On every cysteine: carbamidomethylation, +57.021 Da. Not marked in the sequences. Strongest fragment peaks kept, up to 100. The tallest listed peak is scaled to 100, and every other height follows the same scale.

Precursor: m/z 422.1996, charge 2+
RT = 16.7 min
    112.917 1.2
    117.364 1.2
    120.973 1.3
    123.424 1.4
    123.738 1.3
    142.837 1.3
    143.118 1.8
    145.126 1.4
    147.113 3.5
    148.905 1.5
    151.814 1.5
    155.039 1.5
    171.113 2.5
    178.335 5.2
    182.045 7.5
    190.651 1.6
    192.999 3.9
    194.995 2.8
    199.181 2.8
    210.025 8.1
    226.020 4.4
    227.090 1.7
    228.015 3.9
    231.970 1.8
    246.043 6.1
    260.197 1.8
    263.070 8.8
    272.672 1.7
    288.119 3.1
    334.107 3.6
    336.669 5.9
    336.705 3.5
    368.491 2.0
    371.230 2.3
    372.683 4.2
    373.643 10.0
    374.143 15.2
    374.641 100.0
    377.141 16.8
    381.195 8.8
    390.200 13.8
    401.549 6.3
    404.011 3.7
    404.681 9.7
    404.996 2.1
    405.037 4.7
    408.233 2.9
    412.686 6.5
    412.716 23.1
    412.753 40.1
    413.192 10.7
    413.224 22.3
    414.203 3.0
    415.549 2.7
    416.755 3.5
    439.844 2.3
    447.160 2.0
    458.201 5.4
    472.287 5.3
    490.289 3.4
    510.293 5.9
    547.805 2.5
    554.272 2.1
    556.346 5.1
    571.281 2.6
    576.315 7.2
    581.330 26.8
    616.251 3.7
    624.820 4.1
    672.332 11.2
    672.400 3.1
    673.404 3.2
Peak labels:
- y1 +K, 147.11
- y2 +L, 260.20
- y4 +SY, 510.29
- y5 +A, 581.33
- b2 +DM[Oxidation], 263.07
- b3 +A, 334.11
- prec-CH4SO++, 390.20
- prec-H2O++, 413.19
First choice: DM[Oxidation]ASYLK
ID confidence: probable
Mods: oxidation on M2; Formula: C36H58N8O13S; Theoretical neutral mass: 842.3844 Da; Precursor mass error: +0.3 ppm; Matched intensity: 15%; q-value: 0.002; Neutral mass: 842.385 Da

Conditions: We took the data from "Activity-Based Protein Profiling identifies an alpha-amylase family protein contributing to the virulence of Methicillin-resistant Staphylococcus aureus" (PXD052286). The sample was obtained from Staphylococcus aureus. Live cells labelled with biotinylated probes (2 µM) or DMSO, lysed in RIPA, streptavidin enrichment, on-bead trypsin digestion, C18 cleanup; nanoLC C18 60 min gradient, Orbitrap Exploris 480 DDA Top20; Proteome Discoverer 2.5. Sample details: strain: USA300 JE2; material: cells; medium: tryptic soy agar with 100 mM MgCl2; time: 24 h growth; extract: streptavidin enrichment of probe-labelled proteins. Digestion protease: trypsin. Fragmentation = CID.